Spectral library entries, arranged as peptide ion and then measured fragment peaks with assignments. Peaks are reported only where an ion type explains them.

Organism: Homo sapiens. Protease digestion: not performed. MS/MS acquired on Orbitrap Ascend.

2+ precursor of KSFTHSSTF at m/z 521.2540
1041.50 (100) [p] 858.41 (29) [b8-H2O] 913.41 (24) [y8] 876.43 (18) [b8] 267.13 (12) [y2] 120.08 (10) [imm F]
166.09 (9) [y1] 775.38 (8) [b7] 601.31 (7) [b5] 512.25 (6) [p-H2O^2] 826.37 (6) [y7] 578.26 (6) [y5]
688.34 (5) [b6] 895.39 (4) [y8-H2O] 757.37 (4) [b7-H2O] 379.19 (4) [b7-H2O^2] 560.25 (3) [y5-H2O] 388.19 (3) [b7^2]
679.31 (3) [y6] 110.07 (3) [imm H] 344.67 (2) [b6^2]
Conf.: confident, 99%

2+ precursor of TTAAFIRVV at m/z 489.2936
775.49 (100) [y7] 704.45 (50) [y6] 633.41 (43) [y5] 486.34 (17) [y4] 175.11 (17) [a2] 185.09 (17) [b2-H2O]
256.13 (14) [b3-H2O] 120.08 (11) [imm F] 203.10 (11) [b2] 373.26 (5) [y3] 274.14 (4) [b3] 876.52 (3) [y8]
345.18 (3) [b4]
Conf.: confident, 99%

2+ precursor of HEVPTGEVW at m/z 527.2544
750.34 (100) [b7] 849.41 (72) [b8] 205.10 (34) [y1] 366.18 (29) [b3] 821.42 (17) [a8] 348.17 (16) [b3-H2O]
159.09 (15) [imm W] 304.17 (12) [y2] 722.34 (11) [a7] 621.30 (9) [b6] 385.17 (8) [PTGE internal] 267.11 (8) [b2]
484.24 (6) [PTGEV internal] 732.34 (6) [b7-H2O] 831.40 (5) [b8-H2O] 110.07 (5) [imm H] 302.15 (5) [b6-H2O^2] 564.28 (4) [b5]
288.12 (4) [TGE internal]
Conf.: confident, 99%

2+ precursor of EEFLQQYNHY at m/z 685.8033
120.08 (100) [imm F] 231.10 (59) [a2] 835.34 (58) [y6-NH3] 1112.52 (53) [y8] 965.45 (50) [y7] 852.36 (46) [y6]
259.09 (36) [b2] 707.28 (31) [y5-NH3] 136.08 (30) [imm Y] 388.15 (30) [b3-H2O] 596.25 (27) [y4] 241.08 (26) [b2-H2O]
319.14 (21) [y2] 724.30 (19) [y5] 406.16 (17) [b3] 433.18 (13) [y3] 579.22 (10) [y4-NH3] 110.07 (9) [imm H]
252.11 (9) [NH internal] 416.16 (6) [y3-NH3]
Conf.: confident, 99%

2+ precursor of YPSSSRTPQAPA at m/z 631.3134
1075.52 (100) [b10] 1261.62 (80) [p] 187.11 (65) [y2] 1098.56 (46) [y11] 1001.50 (42) [y10] 1004.48 (33) [b9]
1047.52 (26) [a10] 136.08 (13) [imm Y] 914.47 (12) [y9] 258.15 (11) [y3] 233.13 (10) [a2] 529.26 (7) [b10-H2O^2]
261.12 (7) [b2] 779.37 (5) [b7] 976.49 (5) [a9] 827.44 (4) [y8] 1058.50 (4) [b10-NH3] 483.25 (3) [y5]
678.32 (3) [b6] 529.75 (2) [b10-NH3^2] 297.16 (2) [PQA internal]
Conf.: confident, 99%